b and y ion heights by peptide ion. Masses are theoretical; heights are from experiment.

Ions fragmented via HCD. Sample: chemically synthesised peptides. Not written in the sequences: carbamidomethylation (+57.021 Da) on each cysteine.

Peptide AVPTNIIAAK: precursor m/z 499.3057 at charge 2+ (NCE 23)
171.113 60 b2
414.253 999 y8++
629.398 20 y6
730.446 20 y7
827.499 200 y8

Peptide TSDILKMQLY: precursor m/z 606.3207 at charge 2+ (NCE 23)
182.081 799 y1
189.087 490 b2
295.165 529 y2
304.114 549 b3
417.198 500 b4
423.224 60 y3
459.242 370 b8++
512.281 130 y8++
515.784 420 b9++
530.282 410 b5
554.264 110 y4
555.797 40 y9++
658.377 60 b6
682.359 569 y5
789.417 160 b7
795.443 999 y6
908.527 280 y7
917.476 999 b8
1023.554 719 y8
1030.560 869 b9
1110.586 70 y9

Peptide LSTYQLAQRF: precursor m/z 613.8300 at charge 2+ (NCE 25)
166.086 60 y1
201.123 350 b2
302.171 60 b3
322.187 300 y2
381.716 90 y6++
450.246 340 y3
463.248 140 y7++
465.234 80 b4
513.772 260 y8++
521.283 859 y4
531.291 310 b9++
557.288 80 y9++
593.293 150 b5
634.367 939 y5
706.377 90 b6
762.426 999 y6
905.473 50 b8
925.489 440 y7
1026.537 539 y8
1113.569 290 y9

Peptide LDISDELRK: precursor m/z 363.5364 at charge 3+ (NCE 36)
147.113 60 y1
229.118 170 b2
303.214 90 y2
330.687 20 y5++
374.203 60 y6++
416.298 400 y3
545.341 440 y4
660.367 220 y5
747.400 999 y6